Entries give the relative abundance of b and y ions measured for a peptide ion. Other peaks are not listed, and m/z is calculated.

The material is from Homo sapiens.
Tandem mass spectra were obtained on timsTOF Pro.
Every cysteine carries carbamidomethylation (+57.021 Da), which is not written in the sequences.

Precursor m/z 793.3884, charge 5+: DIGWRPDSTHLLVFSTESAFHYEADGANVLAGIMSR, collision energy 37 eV
253.641 105 y4++
262.151 44 y2+
393.191 103 y3+
506.276 312 y4+
563.297 999 y5+
583.273 211 b10++
602.311 44 y12++
628.320 122 b5+
634.334 545 y6+
639.815 86 b11++
696.357 285 b12++
725.373 46 b6+
745.891 167 b13++
747.418 390 y7+
819.425 83 b14++
840.400 57 b7+
846.487 91 y8+
862.941 95 b15++
913.465 81 b16++
927.432 39 b8+
960.530 25 y9+
977.987 81 b17++
1028.480 62 b9+
1057.021 100 b19++
1130.555 39 b20++
1199.085 19 b21++
1278.623 17 b11+
1345.138 100 b23++
1380.656 39 b24++
1502.199 17 b27++
1559.220 93 b28++

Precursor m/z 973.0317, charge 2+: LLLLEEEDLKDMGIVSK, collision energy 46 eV
227.175 835 b2+
234.145 876 y2+
333.213 903 y3+
340.259 835 b3+
446.297 547 y4+
453.344 287 b4+
503.319 465 y5+
582.386 999 b5+
634.359 397 y6+
711.429 671 b6+
749.386 725 y7+
840.471 342 b7+
877.481 164 y8+
955.498 301 b8+
990.565 150 y9+
1068.582 287 b9+
1105.592 575 y10+
1196.677 315 b10+
1311.704 356 b11+
1363.677 287 y12+
1499.766 137 b13+

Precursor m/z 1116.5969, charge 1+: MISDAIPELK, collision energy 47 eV
245.132 374 b2+
260.197 335 y2+
389.239 59 y3+
447.191 103 b4+
486.292 999 y4+
518.228 389 b5+
599.376 54 y5+
631.312 320 b6+
670.413 340 y6+
785.440 143 y7+
857.407 290 b8+
872.472 49 y8+
970.491 113 b9+
985.556 69 y9+

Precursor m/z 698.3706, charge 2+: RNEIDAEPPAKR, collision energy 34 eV
400.194 734 b3+
471.304 581 y4+
513.278 336 b4+
568.357 826 y5+
628.305 999 b5+
697.399 102 y6+
699.342 744 b6+
768.436 724 y7+
828.385 846 b7+
883.463 245 y8+
996.547 235 y9+
1221.622 102 b11+

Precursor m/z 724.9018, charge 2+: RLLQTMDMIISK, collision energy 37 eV
234.145 965 y2+
347.229 579 y3+
383.277 522 b3+
511.335 999 b4+
591.353 704 y5+
612.383 250 b5+
706.380 352 y6+
743.423 272 b6+
858.450 500 b7+
989.491 114 b8+
1102.575 590 b9+
1215.659 114 b10+

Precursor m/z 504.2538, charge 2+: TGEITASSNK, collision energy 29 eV
288.119 999 b3+
435.220 672 y4+
502.251 672 b5+
506.257 413 y5+
607.305 930 y6+
660.320 396 b7+
720.389 431 y7+
849.431 896 y8+

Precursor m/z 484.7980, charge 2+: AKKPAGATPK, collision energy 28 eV
200.139 243 b2+
244.166 251 y2+
328.234 254 b3+
345.213 85 y3+
416.250 162 y4+
473.272 96 y5+
544.309 324 y6+
624.383 313 b7+
641.362 999 y7+
725.430 125 b8+
769.457 280 y8+
822.483 140 b9+

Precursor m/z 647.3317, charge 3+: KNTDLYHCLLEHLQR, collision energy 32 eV
344.193 355 b3+
398.227 461 y6++
416.262 394 y3+
436.717 413 b7++
454.769 999 y7++
459.220 586 b4+
516.732 423 b8++
534.785 836 y8++
553.320 307 y4+
572.304 413 b5+
573.274 106 b9++
603.314 547 y9++
629.816 480 b10++
682.363 288 y5+
684.846 461 y10++
694.337 413 b11++
735.367 471 b6+
741.388 413 y11++
795.447 375 y6+
798.901 538 y12++
819.409 547 b13++
849.425 461 y13++
872.426 96 b7+
883.438 269 b14++
906.447 788 y14++
908.531 394 y7+
1068.562 586 y8+
1205.621 154 y9+
1368.684 202 y10+

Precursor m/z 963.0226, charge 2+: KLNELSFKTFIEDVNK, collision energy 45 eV
261.156 438 y2+
485.272 459 b4+
604.294 377 y5+
717.378 306 y6+
864.446 560 y7+
965.494 999 y8+
1240.657 296 y10+
1440.773 255 y12+

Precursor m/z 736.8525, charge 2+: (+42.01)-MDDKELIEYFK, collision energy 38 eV
289.085 167 b2+
294.181 699 y2+
404.112 340 b3+
457.245 625 y3+
532.207 443 b4+
586.287 999 y4+
661.250 580 b5+
699.371 787 y5+
774.334 945 b6+
812.455 738 y6+
887.418 271 b7+
941.498 379 y7+
1016.461 226 b8+
1069.593 192 y8+
1179.524 54 b9+
1184.620 138 y9+
1299.647 49 y10+
1326.592 138 b10+

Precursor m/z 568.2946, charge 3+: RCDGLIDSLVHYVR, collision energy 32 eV
274.187 284 y2+
287.658 431 y4++
301.639 108 b5++
337.193 233 y5++
358.181 189 b6++
393.735 127 y6++
432.166 252 b3+
437.251 313 y3+
489.187 262 b4+
494.764 228 y8++
574.310 558 y4+
602.271 999 b5+
673.378 377 y5+
715.348 154 b12++
715.356 115 b6+
786.462 108 y6+
830.383 335 b7+
873.494 98 y7+
917.415 223 b8+
988.521 152 y8+
1030.499 145 b9+
1101.605 83 y9+
1129.567 115 b10+